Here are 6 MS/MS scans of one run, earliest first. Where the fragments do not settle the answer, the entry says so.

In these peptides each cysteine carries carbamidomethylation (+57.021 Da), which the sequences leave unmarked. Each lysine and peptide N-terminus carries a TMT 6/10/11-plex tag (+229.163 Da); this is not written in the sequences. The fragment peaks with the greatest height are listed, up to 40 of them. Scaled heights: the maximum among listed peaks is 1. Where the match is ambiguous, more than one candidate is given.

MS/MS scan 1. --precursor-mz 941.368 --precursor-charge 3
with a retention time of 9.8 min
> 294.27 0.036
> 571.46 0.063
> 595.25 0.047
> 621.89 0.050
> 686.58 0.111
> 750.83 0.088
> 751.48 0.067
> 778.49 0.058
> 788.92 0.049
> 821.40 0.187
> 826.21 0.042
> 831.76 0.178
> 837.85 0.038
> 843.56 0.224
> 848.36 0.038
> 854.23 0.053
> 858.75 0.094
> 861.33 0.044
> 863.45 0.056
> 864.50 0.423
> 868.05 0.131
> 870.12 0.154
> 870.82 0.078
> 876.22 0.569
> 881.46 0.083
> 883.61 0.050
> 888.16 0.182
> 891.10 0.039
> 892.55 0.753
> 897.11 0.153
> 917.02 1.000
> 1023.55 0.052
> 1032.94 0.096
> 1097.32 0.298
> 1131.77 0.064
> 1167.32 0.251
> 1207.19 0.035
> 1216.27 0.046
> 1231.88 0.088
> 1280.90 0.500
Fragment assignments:
294.27 b1++
883.61 b4
571.46 b6++
621.89 b7++
686.58 b8++
750.83 b9++
1032.94 b13++
1097.32 b14++
1216.27 b16++
1280.90 b17++
870.12 y7-NH3
876.22 b11-H2O++
1023.55 b13-H2O++
1131.77 b15-H3PO4++
1167.32 b16-H3PO4++
1207.19 b16-H2O++
1231.88 b17-H3PO4++
Rank 1: KPAQEETEETS[Phospho]S[Phospho]QES[Phospho]AEED
ID confidence: uncertain, 60%
Not ruled out: KPAQEETEET[Phospho]S[Phospho]SQES[Phospho]AEED (outside chance, 10%); KPAQEETEET[Phospho]S[Phospho]S[Phospho]QESAEED (outside chance, 10%); KPAQEETEET[Phospho]SS[Phospho]QES[Phospho]AEED (outside chance, 10%)

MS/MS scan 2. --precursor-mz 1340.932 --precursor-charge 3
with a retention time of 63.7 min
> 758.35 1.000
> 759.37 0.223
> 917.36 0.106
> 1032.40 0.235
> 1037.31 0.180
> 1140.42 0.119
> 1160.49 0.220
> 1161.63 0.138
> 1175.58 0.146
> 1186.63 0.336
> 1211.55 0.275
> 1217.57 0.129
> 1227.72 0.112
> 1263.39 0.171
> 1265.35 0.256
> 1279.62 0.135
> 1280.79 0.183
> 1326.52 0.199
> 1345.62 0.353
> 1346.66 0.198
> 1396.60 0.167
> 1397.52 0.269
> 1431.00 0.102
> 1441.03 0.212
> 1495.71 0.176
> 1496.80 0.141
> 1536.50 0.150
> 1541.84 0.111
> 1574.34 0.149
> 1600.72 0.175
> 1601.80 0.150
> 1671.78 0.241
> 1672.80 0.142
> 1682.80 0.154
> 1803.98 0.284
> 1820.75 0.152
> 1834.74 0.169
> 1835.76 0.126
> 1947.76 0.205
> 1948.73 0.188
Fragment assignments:
758.35 y6
1140.42 y9
1211.55 y10
1326.52 y11
1397.52 y12
1037.31 y19++
1175.58 y21++
1431.00 y27++
1803.98 y35++
917.36 b7
1032.40 b8
1160.49 b10
1217.57 b11
1345.62 b12
1600.72 b15
1671.78 b16
1834.74 b17
1227.72 b23++
1263.39 b24++
1441.03 b28++
1396.60 b27-H2O++
759.37 y6 isotope
1161.63 b10 isotope
1346.66 b12 isotope
1601.80 b15 isotope
1672.80 b16 isotope
1835.76 b17 isotope
Rank 1: GQPGNAYDGAGQPSAAYLSM[Oxidation]SQGAVAN[Deamidated]ANS[Phospho]TPPPYER
ID confidence: uncertain, 50%
Not ruled out: GQPGNAYDGAGQPSAAYLSM[Oxidation]SQGAVANANST[Phospho]PPPYER at M+1 (outside chance, 15%); GQPGNAYDGAGQPSAAYLSM[Oxidation]SQGAVANANS[Phospho]TPPPYER at M+1 (outside chance, 10%); GQPGNAYDGAGQPSAAYLSM[Oxidation]SQ[Deamidated]GAVANANS[Phospho]TPPPYER (outside chance, 5%)

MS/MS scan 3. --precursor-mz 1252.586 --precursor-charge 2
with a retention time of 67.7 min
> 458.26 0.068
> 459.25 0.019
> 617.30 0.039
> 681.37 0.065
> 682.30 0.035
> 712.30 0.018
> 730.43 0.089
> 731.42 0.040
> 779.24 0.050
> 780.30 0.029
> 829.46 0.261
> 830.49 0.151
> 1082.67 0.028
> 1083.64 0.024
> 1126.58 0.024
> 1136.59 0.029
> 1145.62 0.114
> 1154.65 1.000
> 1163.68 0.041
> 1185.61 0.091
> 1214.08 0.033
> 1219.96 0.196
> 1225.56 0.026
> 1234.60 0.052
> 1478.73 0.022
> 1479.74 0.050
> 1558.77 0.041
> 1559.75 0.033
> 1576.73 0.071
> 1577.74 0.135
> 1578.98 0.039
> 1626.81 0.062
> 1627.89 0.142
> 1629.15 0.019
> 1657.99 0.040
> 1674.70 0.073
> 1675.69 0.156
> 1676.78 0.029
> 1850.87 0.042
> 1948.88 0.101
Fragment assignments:
458.26 y4
682.30 y6
779.24 y7
1577.74 y15
1674.70 y16
617.30 b5
730.43 b6
829.46 b7
1082.67 b10
681.37 y7-H3PO4
1479.74 y15-H3PO4
1576.73 y16-H3PO4
1675.69 y17-H3PO4
1626.81 b16-H3PO4
1850.87 a18
459.25 y4 isotope
731.42 b6 isotope
780.30 y7 isotope
830.49 b7 isotope
1083.64 b10 isotope
1676.78 y17-H3PO4 isotope
Rank 1: GAASTLVPGVSETSAS[Phospho]PGS[Phospho]PSVR at M+1
ID confidence: uncertain, 45%
Not ruled out: GAASTLVPGVS[Phospho]ETSASPGS[Phospho]PSVR at M+1 (outside chance, 25%); GAASTLVPGVSETS[Phospho]ASPGS[Phospho]PSVR at M+1 (outside chance, 10%); GAASTLVPGVSET[Phospho]SASPGS[Phospho]PSVR at M+1 (outside chance, 5%)

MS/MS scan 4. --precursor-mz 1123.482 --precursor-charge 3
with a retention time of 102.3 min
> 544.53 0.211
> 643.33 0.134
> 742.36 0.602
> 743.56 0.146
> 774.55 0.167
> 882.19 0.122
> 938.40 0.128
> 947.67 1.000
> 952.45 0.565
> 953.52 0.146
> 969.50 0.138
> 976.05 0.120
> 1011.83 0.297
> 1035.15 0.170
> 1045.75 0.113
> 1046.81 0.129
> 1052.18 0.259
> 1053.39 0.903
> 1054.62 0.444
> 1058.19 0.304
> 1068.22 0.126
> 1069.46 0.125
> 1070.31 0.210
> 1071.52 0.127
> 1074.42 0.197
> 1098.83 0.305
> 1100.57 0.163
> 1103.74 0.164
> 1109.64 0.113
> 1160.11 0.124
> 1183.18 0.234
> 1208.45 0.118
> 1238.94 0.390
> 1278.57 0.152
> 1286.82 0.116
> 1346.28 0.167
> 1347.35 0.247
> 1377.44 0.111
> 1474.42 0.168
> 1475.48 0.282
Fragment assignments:
1070.31 y9
1183.18 y10
1346.28 y11
1474.42 y13
742.36 b5
952.45 b7
1053.39 b8
1278.57 b11
947.67 b17++
976.05 b18++
1011.83 b19++
1052.18 y9-H2O
938.40 b17-H2O++
743.56 b5 isotope
953.52 b7 isotope
Rank 1: EANPTPLTPGASSLSQLGAYLDSDDS[Phospho]NGS[Phospho]N at M+1
ID confidence: outside chance, 35%
Not ruled out: EANPTPLTPGASSLSQLGAYLDS[Phospho]DDSNGS[Phospho]N at M+1 (outside chance, 25%); EANPTPLTPGASSLSQLGAYLDS[Phospho]DDS[Phospho]NGSN at M+1 (outside chance, 20%)

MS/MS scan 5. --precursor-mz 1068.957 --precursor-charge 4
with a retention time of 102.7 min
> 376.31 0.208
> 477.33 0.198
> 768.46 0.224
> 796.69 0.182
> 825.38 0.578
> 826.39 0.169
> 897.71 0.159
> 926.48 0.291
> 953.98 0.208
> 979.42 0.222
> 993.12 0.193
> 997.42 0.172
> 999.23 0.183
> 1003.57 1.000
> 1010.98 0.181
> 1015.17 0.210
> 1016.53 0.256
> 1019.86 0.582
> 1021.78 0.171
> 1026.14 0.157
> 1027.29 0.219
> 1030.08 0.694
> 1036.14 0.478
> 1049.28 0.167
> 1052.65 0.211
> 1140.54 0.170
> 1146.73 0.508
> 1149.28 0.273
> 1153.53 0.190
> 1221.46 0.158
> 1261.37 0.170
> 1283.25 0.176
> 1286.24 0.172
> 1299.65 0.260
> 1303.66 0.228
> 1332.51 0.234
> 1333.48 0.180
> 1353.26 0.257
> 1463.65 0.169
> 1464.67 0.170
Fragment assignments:
376.31 y1
477.33 y2
768.46 y4
825.38 y5
926.48 y6
1146.73 b8
1332.51 b10
1463.65 b11
1303.66 b19++
1353.26 b20++
826.39 y5 isotope
1333.48 b10 isotope
1464.67 b11 isotope
Rank 1: GELMENDQDAMEYS[Phospho]S[Phospho]EEEEVDLQTALTGYQTK at M+1
ID confidence: outside chance, 35%
Not ruled out: GELMENDQDAMEYSS[Phospho]EEEEVDLQT[Phospho]ALTGYQTK at M+1 (outside chance, 20%); GELMENDQDAMEYS[Phospho]SEEEEVDLQT[Phospho]ALTGYQTK at M+1 (outside chance, 20%); GELMENDQDAMEY[Phospho]S[Phospho]SEEEEVDLQTALTGYQTK at M+1 (outside chance, 5%)

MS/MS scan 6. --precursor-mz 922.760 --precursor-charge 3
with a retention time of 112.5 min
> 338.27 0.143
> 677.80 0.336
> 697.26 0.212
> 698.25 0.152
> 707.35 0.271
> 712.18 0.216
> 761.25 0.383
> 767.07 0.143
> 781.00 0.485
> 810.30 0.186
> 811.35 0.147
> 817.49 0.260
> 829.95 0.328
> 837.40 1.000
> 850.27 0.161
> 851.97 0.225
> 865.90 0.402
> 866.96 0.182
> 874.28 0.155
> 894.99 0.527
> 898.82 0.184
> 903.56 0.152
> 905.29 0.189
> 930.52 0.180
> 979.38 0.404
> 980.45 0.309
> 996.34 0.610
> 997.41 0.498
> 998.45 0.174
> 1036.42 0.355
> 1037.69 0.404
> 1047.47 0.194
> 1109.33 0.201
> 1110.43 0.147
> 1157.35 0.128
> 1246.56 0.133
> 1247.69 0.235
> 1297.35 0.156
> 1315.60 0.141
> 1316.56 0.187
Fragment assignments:
338.27 y2
697.26 y5
810.30 y6
996.34 y8
1109.33 y9
677.80 y11++
761.25 y12++
817.49 y13++
865.90 y14++
850.27 b5
979.38 b6
1036.42 b7
1246.56 b9
707.35 b10++
1157.35 b18++
1315.60 b10-H3PO4
837.40 b13-H3PO4++
905.29 b14-H2O++
1247.69 b20-H3PO4++
980.45 b6 isotope
1110.43 y9 isotope
Rank 1: YISQEEGPLS[Phospho]PFLGQ[Deamidated]LDEDYR
ID confidence: probable, 90%
Intensity explained: 57%

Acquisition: The sample under study is from Homo sapiens. Sample details: strain: HEK293T; material: cells; extract: phosphopeptide enrichment (Fe-NTA); fraction: 4. Cleaved with trypsin. Peptides were fragmented with CID and the spectra were recorded on Orbitrap Fusion Lumos. Fragment masses are of low resolution, good to about 0.5 m/z.